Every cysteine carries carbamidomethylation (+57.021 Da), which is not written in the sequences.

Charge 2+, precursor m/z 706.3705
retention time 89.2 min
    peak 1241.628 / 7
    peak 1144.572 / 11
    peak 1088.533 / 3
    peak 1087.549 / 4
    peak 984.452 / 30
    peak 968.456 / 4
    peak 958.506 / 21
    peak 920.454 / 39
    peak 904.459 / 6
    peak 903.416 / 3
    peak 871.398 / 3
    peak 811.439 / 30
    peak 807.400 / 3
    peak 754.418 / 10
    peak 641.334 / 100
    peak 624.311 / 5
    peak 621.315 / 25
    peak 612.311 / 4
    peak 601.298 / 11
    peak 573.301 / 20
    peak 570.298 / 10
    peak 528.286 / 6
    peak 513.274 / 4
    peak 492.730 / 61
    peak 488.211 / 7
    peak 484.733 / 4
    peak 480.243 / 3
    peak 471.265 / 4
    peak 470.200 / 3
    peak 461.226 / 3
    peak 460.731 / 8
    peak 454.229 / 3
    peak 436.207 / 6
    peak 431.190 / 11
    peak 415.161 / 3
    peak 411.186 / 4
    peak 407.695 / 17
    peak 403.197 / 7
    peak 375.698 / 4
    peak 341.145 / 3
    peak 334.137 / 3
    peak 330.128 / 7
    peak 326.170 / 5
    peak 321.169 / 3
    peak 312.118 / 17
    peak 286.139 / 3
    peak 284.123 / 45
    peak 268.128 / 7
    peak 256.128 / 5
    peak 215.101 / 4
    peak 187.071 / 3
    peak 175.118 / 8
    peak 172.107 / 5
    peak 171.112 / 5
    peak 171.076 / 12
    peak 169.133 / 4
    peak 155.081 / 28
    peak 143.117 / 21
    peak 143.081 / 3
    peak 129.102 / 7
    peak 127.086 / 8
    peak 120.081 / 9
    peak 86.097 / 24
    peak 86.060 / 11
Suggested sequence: GIPGEFGLP[+15.9949]GPAGAR (prob. 0.30) / GIPGEFGIP[+15.9949]GPAGAR (prob. 0.30) / GLPGEFGLP[+15.9949]GPAGAR (prob. 0.30)
These differ only by I and L, which have the same mass.
Annotation (first sequence): 175.118 = y1, 471.265 = y5, 528.286 = y6, 641.334 = y7, 321.169 = y7^2+, 754.418 = y8, 811.439 = y9, 958.506 = y10, 1087.549 = y11, 1144.572 = y12, 1241.628 = y13, 621.315 = y13^2+, 171.112 = b2, 454.229 = b5, 601.298 = b6, 624.311 = y7-17, 612.311 = y13-18^2+, 143.117 = a2, 573.301 = a6, 127.086 = PG-28 internal, 143.081 = P[+15.9949]G-28 internal, 155.081 = PG internal, 171.076 = P[+15.9949]G internal, 187.071 = GE internal, 268.128 = P[+15.9949]GP internal, 284.123 = PGE internal, 334.137 = GEF internal, 431.190 = PGEF internal, 488.211 = PGEFG internal, 86.097 = immonium L/I, 120.081 = immonium F

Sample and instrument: Protease used: trypsin. Acquisition instrument: Q Exactive Plus.